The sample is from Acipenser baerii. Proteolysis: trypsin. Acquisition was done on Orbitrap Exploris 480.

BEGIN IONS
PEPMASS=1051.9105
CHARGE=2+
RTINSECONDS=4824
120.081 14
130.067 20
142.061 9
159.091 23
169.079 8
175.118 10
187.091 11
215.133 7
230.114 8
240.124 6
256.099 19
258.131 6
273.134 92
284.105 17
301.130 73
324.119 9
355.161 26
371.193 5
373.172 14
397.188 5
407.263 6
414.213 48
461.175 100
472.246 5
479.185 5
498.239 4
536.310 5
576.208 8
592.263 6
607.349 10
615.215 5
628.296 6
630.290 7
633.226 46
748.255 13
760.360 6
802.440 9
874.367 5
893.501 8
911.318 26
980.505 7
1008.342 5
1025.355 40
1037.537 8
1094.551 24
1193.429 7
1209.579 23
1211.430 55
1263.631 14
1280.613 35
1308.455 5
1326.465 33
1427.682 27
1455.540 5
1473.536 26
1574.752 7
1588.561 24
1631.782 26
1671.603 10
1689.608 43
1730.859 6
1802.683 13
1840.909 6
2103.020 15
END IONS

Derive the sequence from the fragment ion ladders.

The precursor at m/z 1051.9105 with charge 2+ has a neutral mass of 2101.806 Da.

Series: y; read from: C-terminus; start: water plus a proton (19.018):
y1 175.118: +156.100 = R
y2 324.119: +149.001 = C(+45.99)
y3 461.175: +137.056 = H
y4 576.208: +115.033 = a gap consistent with D
y5 633.226: +57.018 = G
y6 748.255: +115.029 = D
y7 911.318: +163.063 = Y
y8 1025.355: +114.037 = N
y9 1211.430: +186.075 = W
y10 1326.465: +115.035 = D
y11 1473.536: +147.071 = F
y12 1588.561: +115.025 = D
y13 1689.608: +101.047 = T
y14 1802.683: +113.075 = L/I
Mass difference, last y ion to MH+: 300.13 = a gap consistent with H + Y, or N + W

Starting from a proton (1.007), the b series reads from the N-terminus:
b2 301.130: +300.123 = a gap consistent with H + Y, or N + W
b3 414.213: +113.083 = L/I
b5 630.290: +216.077 = a gap consistent with D + T, or E + S

That gives [300.123 Da]LTDFDWNYDG[115.033 Da]HC[Methylthio]R; these steps do not settle the rest. L = Leu or Ile.

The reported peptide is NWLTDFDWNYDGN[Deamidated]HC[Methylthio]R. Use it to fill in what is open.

300.123 Da is NW, whose residues add up to 300.122.
115.033 Da is N[Deamidated], whose residues add up to 115.027.
Total: 2101.805 Da calculated, 2101.806 Da from the precursor.

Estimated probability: 99%
Labelled peaks:
- y1, 175.118
- y2, 324.119
- y3, 461.175
- y4, 576.208
- y5, 633.226
- y6, 748.255
- y7, 911.318
- y8, 1025.355
- y9, 1211.430
- y10, 1326.465
- y11, 1473.536
- y12, 1588.561
- y13, 1689.608
- y14, 1802.683
- b2, 301.130
- b3, 414.213
- b5, 630.290
- y8-NH3, 1008.342
- y9-H2O, 1193.429
- y10-H2O, 1308.455
- y11-H2O, 1455.540
- y13-H2O, 1671.603
- b2-NH3, 284.105
- b3-NH3, 397.188
- b4-NH3, 498.239
- b7-H2O, 874.367
- a2, 273.134
- immonium F, 120.081
- immonium W, 159.091